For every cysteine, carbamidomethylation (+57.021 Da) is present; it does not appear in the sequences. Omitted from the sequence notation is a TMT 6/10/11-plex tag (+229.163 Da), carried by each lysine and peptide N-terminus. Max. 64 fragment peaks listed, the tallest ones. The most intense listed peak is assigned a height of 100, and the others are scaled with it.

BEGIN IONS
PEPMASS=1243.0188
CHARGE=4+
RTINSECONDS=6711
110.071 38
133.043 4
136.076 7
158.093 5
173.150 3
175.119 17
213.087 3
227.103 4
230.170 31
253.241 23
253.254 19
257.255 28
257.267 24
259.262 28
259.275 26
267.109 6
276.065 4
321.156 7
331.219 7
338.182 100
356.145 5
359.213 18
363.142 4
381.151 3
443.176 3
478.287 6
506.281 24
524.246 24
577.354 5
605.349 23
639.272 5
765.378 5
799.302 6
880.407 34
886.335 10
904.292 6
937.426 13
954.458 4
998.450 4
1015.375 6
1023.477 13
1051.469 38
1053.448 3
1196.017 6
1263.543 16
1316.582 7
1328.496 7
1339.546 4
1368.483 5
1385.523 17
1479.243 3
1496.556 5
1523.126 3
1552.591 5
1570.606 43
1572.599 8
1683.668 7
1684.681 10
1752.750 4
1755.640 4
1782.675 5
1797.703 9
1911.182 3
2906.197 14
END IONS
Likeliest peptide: EFVCDGNPDCYDKSDELECNHENIGQGSPEESCDADYR, confident
Share of listed intensity explained: 71% | Source protein: Low-density lipoprotein receptor-related protein 4 (MGAL_10B090227, A0A8B6H8C3) | Position in protein: 886-923 | Protein's organism: Mytilus galloprovincialis | Measured neutral mass: 4968.046 Da | Order not fixed by the main ion series: P8-D9, C10-E18, C19-N20, H21-I24, G25-Q26, S28-E30, A35-D36
Matched peaks:
y2 338.182
y14 1570.606
b7 1051.469
Imm-H 110.071
b5 880.407
intact tag 230.170
y4 524.246
b2 506.281
b3 605.349
b1 359.213
y1 175.119
y12 1385.523
b9 1263.543
b20 2906.197
a7 1023.477
b6 937.426
y7 886.335
a1 331.219
b18²⁺ 1316.582
y2-NH3 321.156
y11 1328.496
Imm-Y 136.076
internal-HE 267.109
a2 478.287
y6 799.302
y8 1015.375
y5 639.272
b4 765.378
a3 577.354
y13-NH3 1496.556
y14-H2O 1552.591
internal-PEE 356.145
y1-NH3 158.093
Imm-C(cam) 133.043
internal-PE 227.103
internal-CD 276.065
internal-NHE-H2O 363.142
internal-PD 213.087
internal-NHE 381.151
internal-SPEE 443.176

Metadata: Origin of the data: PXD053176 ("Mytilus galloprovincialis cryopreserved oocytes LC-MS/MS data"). Species of origin: Mytilus galloprovincialis. The sample: material: oocytes; multiplexed conditions: seawater control, DMSO 1.5 M, ethylene glycol 1.5 M, each cryoprotectant with flash freezing or monitored slow freezing; fraction: 3. The proteins underwent trypsin digestion. Acquired on LTQ Orbitrap Elite.